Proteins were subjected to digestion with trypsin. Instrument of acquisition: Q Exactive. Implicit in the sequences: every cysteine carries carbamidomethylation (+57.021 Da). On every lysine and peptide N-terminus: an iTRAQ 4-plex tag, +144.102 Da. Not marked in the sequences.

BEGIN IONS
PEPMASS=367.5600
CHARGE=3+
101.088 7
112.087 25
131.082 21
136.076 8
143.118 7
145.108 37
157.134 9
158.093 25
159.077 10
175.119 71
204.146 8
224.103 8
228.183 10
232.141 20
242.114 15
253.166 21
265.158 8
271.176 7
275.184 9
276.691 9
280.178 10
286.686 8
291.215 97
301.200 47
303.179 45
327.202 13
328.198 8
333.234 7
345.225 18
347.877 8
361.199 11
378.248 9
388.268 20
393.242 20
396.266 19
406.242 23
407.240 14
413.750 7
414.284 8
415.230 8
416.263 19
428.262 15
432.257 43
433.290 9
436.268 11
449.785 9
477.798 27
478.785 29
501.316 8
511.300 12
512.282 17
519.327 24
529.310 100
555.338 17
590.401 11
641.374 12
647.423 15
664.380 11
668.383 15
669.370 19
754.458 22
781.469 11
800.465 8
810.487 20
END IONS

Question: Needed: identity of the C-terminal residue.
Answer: Arginine (R)

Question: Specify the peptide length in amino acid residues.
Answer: Its length is 9 residues.

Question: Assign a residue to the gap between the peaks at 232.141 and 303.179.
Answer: Taking the difference yields 71.038, in agreement with alanine (A), residue mass 71.037.

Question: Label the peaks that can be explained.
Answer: 175.119 y1 +R | 345.225 y3 +GL | 432.257 y4 +S | 529.310 y5 +P | 265.158 y5^2 | 232.141 b1 +S | 303.179 b2 +A | 416.263 b3 +L | 286.686 b4^2 +R | 407.240 b7^2 +PSG | 158.093 y1-17 | 271.176 y2-17 | 328.198 y3-17 | 415.230 y4-17 | 511.300 y5-18 | 512.282 y5-17 | 668.383 y6-17 | 781.469 y7-17 | 555.338 b4-17 | 204.146 a1 | 275.184 a2 | 388.268 a3 | 224.103 internal-PSG-18 | 242.114 internal-PSG | 112.087 imm R-17 | 145.108 intact tag

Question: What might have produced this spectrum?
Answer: SALRPSGLR, confident

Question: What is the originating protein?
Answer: Serine hydroxymethyltransferase, cytosolic (Shmt1, P50431), residues 388 to 396.